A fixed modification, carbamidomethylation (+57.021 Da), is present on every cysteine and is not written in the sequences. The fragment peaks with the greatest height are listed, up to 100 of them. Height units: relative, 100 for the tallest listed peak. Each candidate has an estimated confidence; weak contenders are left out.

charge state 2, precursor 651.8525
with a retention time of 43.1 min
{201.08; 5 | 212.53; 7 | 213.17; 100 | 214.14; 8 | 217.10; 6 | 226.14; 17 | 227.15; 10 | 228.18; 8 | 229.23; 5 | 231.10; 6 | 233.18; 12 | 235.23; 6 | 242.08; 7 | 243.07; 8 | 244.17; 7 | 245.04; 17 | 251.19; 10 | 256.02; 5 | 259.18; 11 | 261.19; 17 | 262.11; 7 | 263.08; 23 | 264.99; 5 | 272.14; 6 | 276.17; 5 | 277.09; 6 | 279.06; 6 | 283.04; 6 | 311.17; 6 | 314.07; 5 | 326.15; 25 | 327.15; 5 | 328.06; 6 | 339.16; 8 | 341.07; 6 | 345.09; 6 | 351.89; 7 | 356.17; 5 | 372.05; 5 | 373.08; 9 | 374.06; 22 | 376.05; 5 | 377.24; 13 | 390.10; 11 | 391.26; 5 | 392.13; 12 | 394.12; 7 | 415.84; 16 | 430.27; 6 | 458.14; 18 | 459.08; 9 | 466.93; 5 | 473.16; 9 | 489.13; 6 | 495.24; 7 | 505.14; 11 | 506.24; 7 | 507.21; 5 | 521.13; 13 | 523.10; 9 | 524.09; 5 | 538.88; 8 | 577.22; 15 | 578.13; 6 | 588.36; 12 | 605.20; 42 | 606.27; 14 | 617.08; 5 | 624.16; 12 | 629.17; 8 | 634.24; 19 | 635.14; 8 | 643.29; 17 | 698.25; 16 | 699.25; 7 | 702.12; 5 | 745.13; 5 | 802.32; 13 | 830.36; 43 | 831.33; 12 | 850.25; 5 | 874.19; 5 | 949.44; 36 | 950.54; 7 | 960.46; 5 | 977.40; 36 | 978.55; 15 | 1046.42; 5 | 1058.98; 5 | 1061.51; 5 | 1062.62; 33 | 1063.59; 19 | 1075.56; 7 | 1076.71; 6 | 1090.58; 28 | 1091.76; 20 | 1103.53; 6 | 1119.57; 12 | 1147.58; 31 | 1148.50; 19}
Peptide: RSTIFPQFIGH
How sure: very strong
Modified residues: none
Elemental formula: C61H91N17O15
Monoisotopic mass: 1301.6881 Da
Share of listed intensity explained: 46%
Bond coverage: 7 of 10
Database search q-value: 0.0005
Protein: Small ribosomal subunit protein uS19 (rpsS, P21476)
Protein positions: 37-47
Observed mass: 1301.690 Da
Stretches of unproven order: R1-T3, P6-Q7
Identified fragments: 213.17 -> y2, 326.15 -> y3, 473.16 -> y4, 698.25 -> y6, 345.09 -> b3, 458.14 -> b4, 605.20 -> b5, 830.36 -> b7, 415.84 -> b7²⁺, 977.40 -> b8, 1090.58 -> b9, 1147.58 -> b10, 226.14 -> b2-H2O, 328.06 -> b3-NH3, 960.46 -> b8-NH3, 430.27 -> a4, 577.22 -> a5, 949.44 -> a8, 1119.57 -> a10, 606.27 -> b5 M+1, 699.25 -> y6 M+1, 831.33 -> b7 M+1, 978.55 -> b8 M+1, 1091.76 -> b9 M+1, 1148.50 -> b10 M+1

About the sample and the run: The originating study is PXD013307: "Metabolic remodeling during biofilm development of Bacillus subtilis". Sample origin: Bacillus subtilis subsp. subtilis NCIB 3610 = ATCC 6051 = DSM 10. Recorded for this sample: strain: NCIB 3610; material: pellicle biofilm cells; time: 32 h. Proteolytic enzyme: trypsin. The spectra were recorded with HCD fragmentation. Fragments were measured at unit resolution, so match them within 0.5 m/z.